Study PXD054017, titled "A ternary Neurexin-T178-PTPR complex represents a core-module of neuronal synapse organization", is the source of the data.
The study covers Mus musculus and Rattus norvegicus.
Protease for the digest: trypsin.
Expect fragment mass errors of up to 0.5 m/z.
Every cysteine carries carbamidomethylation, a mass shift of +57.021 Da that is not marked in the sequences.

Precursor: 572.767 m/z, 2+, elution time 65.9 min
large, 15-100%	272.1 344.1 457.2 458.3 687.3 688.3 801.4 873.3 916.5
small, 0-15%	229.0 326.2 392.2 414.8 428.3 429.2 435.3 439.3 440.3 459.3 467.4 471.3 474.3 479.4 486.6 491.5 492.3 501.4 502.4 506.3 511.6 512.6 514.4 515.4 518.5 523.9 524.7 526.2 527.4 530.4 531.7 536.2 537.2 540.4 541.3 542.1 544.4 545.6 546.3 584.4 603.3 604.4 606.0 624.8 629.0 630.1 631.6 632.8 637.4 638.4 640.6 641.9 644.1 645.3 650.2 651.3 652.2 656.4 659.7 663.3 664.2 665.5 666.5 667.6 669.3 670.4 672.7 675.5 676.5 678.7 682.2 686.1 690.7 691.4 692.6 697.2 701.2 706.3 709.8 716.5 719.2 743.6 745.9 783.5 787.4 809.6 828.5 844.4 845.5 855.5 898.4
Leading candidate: [+27.9949]-SLDLDDWPR
ID confidence: more likely than not
Other possibilities: S[+27.9949]LDLDDWPR - less likely
Precursor neutral mass: 1143.519 Da
Annotation (top candidate): {"b2": 229.0, "y2": 272.1, "b3-H2O": 326.2, "b3": 344.1, "a4": 429.2, "b4": 457.2, "y3": 458.3, "y3 13C": 459.3, "b6": 687.3, "y5": 688.3, "y6": 801.4, "b7": 873.3, "y7-H2O": 898.4, "y7": 916.5}